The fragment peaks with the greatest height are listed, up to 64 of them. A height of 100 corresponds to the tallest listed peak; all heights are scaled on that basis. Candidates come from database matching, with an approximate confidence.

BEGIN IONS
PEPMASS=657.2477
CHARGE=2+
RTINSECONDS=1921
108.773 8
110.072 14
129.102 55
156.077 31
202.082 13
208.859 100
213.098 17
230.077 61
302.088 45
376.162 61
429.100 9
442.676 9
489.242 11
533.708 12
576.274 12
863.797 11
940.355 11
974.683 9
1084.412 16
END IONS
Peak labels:
156.08	y1 +H
213.10	y2 +G
376.16	y3 +Y
489.24	y4 +I
576.27	y5 +S
940.36	y8 +GC[Carbamidomethyl]M[Oxidation]
1084.41	y10 +GS
230.08	b2 +ND
533.71	y10-18(2+)
202.08	a2
110.07	imm. H
Candidate: NDGSGC[Carbamidomethyl]M[Oxidation]SIYGH [firm]
Theoretical neutral mass: 1312.4812 Da
Error: -0.3 ppm
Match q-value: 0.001
Neutral mass: 1312.481 Da
Cleavage: one end was not made by the enzyme

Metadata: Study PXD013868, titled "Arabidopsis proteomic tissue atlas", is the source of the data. The specimen is from Arabidopsis thaliana. Experimental condition: strain: Columbia-0; genotype: wild type. Digestion was done with trypsin. Recorded with HCD fragmentation (instrument: Q Exactive HF).